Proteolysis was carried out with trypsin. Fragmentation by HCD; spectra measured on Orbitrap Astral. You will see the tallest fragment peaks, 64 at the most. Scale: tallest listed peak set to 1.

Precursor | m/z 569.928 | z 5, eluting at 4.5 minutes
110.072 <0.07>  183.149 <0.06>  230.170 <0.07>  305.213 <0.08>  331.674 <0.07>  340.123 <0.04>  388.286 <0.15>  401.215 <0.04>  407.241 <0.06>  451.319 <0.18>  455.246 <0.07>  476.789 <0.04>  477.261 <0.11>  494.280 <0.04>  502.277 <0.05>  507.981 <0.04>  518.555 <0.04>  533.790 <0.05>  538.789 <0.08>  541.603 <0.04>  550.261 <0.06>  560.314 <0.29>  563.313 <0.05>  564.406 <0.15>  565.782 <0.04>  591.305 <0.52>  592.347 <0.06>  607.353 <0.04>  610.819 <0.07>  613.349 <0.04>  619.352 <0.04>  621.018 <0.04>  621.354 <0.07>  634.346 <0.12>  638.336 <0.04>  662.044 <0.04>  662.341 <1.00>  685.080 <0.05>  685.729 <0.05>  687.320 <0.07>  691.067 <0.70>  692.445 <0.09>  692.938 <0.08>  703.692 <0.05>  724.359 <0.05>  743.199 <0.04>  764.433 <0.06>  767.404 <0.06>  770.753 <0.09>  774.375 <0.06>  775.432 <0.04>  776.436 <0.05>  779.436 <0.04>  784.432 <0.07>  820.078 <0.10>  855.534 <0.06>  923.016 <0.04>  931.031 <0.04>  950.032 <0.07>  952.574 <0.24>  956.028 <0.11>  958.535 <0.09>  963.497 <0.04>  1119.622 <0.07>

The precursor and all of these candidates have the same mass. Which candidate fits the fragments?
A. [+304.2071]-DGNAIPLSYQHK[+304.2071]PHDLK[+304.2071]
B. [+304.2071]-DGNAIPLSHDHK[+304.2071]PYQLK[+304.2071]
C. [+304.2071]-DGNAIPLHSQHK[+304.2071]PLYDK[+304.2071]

Which one? B, [+304.2071]-DGNAIPLSHDHK[+304.2071]PYQLK[+304.2071].

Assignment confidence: high
Marked peaks: 110.072 = imm H; 305.213 = tag ion; 340.123 = int. SHD; 451.319 = y1; 476.789 = y5++; 477.261 = b2; 507.981 = y7+++; 550.261 = int. PLSHD; 563.313 = a3; 564.406 = y2; 591.305 = b3; 621.018 = y10+++; 621.354 = y10+++ isotope; 634.346 = a4; 662.341 = b4; 687.320 = int. PLSHDH; 691.067 = y12+++; 692.938 = y6++; 775.432 = b5; 855.534 = y4; 931.031 = y10++; 952.574 = y5